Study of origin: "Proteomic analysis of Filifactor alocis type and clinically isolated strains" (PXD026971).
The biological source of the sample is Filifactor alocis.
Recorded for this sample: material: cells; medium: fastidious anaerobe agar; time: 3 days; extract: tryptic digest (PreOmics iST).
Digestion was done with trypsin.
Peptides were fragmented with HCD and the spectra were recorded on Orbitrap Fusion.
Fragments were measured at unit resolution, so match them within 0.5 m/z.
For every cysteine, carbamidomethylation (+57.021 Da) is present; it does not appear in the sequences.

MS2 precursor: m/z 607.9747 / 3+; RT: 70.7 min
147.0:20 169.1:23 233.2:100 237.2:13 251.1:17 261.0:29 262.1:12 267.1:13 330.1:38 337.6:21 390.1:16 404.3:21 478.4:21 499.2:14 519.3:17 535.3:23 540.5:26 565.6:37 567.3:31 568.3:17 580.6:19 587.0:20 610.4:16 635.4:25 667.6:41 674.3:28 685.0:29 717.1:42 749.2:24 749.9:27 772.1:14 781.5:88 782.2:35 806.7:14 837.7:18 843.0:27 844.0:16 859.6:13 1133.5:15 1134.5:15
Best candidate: M[Oxidation]IEVSIPVRM[Oxidation]DDGSLK 0.98
Mods: oxidation on M1 and oxidation on M10; Molecular formula: C76H132N20O27S2; Matched intensity: 46%; Backbone bonds with an ion: 8 of 15; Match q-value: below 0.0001; Protein: Glutamate dehydrogenase (gluD, D6GU59); Residues: 38-53; Measured neutral mass: 1820.902 Da; Order taken from the database: M1-I2, S5-I6, P7-D11, G13-S14
Peak identities: {"147.0": "y1", "233.2": "a2", "261.0": "b2", "390.1": "b3", "404.3": "y4", "478.4": "y13+++", "519.3": "y5", "567.3": "y10++", "667.6": "y12++", "717.1": "y13++", "781.5": "y14++ or y7", "782.2": "b14++", "1133.5": "y10"}